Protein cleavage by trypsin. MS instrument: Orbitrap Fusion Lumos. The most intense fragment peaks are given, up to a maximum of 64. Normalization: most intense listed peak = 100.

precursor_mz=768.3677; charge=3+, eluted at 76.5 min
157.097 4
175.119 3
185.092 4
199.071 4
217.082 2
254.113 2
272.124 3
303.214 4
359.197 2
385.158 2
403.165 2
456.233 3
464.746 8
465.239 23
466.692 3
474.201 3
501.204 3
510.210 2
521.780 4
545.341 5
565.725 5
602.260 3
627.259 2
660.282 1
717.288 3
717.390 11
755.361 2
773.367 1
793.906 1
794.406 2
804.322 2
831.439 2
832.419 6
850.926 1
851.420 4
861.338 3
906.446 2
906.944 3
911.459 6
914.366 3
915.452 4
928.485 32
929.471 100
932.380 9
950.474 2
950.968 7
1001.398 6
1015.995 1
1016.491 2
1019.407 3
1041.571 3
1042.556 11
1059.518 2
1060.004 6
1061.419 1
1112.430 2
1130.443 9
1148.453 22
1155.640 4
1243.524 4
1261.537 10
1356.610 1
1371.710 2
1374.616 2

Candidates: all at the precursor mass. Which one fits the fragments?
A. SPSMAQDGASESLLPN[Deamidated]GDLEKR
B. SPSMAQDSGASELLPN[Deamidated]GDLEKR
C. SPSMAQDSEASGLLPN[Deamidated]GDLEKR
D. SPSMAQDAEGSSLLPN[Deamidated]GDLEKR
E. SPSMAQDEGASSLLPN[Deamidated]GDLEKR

The peptide is SPSMAQDSGASELLPN[Deamidated]GDLEKR (B). Looking at matched b and y ions, we get 29 for A, 31 for B, 27 for C, 27 for D and 27 for E.

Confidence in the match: probable, 95%
Fragment annotation: 175.119 y1, 303.214 y2, 545.341 y4, 717.390 y6, 359.197 y6 2+, 832.419 y7, 929.471 y8, 465.239 y8 2+, 1042.556 y9, 521.780 y9 2+, 1155.640 y10, 1371.710 y12, 793.906 y15 2+, 851.420 y16 2+, 915.452 y17 2+, 950.968 y18 2+, 1016.491 y19 2+, 1060.004 y20 2+, 185.092 b2, 272.124 b3, 403.165 b4, 474.201 b5, 602.260 b6, 717.288 b7, 804.322 b8, 861.338 b9, 932.380 b10, 1019.407 b11, 1148.453 b12, 1261.537 b13, 1374.616 b14, 911.459 y8-H2O, 456.233 y8-H2O 2+, 906.446 y17-H2O 2+, 906.944 y17-NH3 2+, 254.113 b3-H2O, 385.158 b4-H2O, 914.366 b10-H2O, 1001.398 b11-H2O, 1130.443 b12-H2O, 1243.524 b13-H2O, 1356.610 b14-H2O, 157.097 a2, 199.071 int. SE-H2O, 217.082 int. SE, 627.259 int. PN[Deamidated]GDLE, 794.406 y15 2+ iso1